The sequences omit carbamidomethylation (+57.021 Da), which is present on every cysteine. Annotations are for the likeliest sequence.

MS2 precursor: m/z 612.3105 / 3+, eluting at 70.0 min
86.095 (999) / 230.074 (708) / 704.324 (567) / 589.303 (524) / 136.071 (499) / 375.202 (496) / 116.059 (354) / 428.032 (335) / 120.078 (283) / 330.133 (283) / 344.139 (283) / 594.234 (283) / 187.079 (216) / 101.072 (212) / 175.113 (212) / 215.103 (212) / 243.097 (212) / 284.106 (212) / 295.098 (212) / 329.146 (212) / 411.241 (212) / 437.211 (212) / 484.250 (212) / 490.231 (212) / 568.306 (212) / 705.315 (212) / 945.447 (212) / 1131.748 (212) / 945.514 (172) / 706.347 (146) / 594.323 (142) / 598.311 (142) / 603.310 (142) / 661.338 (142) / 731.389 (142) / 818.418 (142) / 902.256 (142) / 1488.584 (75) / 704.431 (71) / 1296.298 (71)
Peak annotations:
175.11,y1
375.20,y3
490.23,y4
589.30,y5
704.32,y6
945.45,y9
230.07,b2
329.15,b3
706.35,b6
344.14,y6-NH3²⁺
215.10,int. DV
330.13,int. DVD
86.10,Imm-L/I
Putative IDs:
1. DNVYTLLAGALDVDAER [very high, 99%]
Calculated monoisotopic mass: 1833.9109 Da
Precursor mass error: -0.6 ppm
Intensity explained: 48%
Cleavages seen: 9 of 16
Neutral mass: 1833.910 Da
Stretches of unproven order: D1-N2, Y4-L6, L7-A8, G9-L11, A15-E16

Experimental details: Enzymatic digestion was performed using trypsin.